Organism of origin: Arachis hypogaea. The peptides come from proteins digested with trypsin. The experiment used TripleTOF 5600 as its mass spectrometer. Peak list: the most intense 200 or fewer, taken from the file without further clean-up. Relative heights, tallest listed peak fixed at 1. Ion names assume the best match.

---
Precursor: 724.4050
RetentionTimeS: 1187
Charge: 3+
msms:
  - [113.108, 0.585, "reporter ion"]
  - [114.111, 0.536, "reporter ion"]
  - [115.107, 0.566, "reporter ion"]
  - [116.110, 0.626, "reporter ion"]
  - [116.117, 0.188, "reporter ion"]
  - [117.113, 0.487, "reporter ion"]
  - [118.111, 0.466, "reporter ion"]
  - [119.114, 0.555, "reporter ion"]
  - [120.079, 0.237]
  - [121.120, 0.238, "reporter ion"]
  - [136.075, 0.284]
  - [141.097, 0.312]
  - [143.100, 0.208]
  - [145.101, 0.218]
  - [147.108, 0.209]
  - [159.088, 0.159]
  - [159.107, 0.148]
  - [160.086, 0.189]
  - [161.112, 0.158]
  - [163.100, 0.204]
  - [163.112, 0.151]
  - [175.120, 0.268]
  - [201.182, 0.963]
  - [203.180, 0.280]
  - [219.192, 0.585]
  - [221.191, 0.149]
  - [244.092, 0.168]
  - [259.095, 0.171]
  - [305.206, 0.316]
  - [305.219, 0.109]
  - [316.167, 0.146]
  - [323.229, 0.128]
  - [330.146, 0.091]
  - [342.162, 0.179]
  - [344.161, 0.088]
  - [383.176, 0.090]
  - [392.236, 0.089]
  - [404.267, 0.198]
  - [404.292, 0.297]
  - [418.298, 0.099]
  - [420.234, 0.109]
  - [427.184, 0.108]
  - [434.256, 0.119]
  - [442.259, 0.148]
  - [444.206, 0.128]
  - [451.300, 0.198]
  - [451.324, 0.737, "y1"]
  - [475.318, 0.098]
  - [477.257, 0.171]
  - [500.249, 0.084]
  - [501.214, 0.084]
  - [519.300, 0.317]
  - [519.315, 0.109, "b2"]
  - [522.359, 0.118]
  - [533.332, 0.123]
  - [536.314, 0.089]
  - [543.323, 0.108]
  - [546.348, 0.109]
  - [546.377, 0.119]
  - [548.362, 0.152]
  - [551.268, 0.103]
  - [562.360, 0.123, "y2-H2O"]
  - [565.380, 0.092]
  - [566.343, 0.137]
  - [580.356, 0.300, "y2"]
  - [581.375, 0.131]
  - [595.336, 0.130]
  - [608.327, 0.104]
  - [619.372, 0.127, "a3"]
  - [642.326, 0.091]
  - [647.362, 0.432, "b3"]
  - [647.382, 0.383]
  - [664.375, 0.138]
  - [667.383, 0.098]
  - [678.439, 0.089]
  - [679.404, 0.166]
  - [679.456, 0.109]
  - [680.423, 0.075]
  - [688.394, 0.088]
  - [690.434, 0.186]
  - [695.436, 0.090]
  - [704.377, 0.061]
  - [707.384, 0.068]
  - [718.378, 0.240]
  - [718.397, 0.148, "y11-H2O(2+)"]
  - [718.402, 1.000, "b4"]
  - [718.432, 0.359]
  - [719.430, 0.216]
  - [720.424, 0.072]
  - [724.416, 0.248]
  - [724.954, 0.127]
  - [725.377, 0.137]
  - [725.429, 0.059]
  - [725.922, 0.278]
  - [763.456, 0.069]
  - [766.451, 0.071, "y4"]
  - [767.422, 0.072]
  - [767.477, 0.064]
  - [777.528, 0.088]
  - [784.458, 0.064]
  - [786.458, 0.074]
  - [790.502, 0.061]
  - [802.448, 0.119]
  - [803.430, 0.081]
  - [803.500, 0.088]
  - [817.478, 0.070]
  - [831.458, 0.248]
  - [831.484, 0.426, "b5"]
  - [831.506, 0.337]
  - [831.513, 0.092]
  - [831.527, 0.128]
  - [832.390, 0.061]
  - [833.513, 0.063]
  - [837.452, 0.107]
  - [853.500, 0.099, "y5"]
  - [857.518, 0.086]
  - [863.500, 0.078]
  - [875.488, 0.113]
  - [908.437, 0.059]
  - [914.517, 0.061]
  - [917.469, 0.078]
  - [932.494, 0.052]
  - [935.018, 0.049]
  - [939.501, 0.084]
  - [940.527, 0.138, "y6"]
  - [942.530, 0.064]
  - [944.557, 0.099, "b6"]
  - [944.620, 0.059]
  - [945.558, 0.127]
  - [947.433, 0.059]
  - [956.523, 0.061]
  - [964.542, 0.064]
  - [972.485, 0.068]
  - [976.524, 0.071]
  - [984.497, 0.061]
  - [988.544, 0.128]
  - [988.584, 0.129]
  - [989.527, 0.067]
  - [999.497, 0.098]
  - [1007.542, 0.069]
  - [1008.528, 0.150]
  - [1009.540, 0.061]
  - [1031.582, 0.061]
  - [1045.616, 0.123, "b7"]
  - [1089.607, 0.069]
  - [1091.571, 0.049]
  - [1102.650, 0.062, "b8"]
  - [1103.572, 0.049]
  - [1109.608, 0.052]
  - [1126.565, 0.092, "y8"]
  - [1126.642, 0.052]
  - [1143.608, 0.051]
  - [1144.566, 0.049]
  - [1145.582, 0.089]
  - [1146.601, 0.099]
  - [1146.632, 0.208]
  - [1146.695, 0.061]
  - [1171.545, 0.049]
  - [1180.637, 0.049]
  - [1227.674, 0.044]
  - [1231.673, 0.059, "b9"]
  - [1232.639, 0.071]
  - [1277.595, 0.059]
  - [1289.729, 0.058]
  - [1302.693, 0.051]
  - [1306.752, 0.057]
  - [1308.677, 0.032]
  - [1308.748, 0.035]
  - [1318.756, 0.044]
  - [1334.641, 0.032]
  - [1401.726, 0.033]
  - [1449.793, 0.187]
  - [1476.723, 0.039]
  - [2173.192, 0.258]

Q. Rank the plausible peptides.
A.
1) [iTRAQ8plex]-VDQAILTGESSSVEK[iTRAQ8plex]: 0.99

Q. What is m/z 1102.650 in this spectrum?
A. At m/z 1102.650: b8, corresponding to the first 8 residues (VDQAILTG), charge 1+.

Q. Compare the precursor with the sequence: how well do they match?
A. Theoretical m/z 724.4054; mass error -0.5 ppm.

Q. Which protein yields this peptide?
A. Calcium-transporting ATPase (Ahy_A07g033146, A0A445C8B9), residues 172 to 186 (shared; other genes: 1).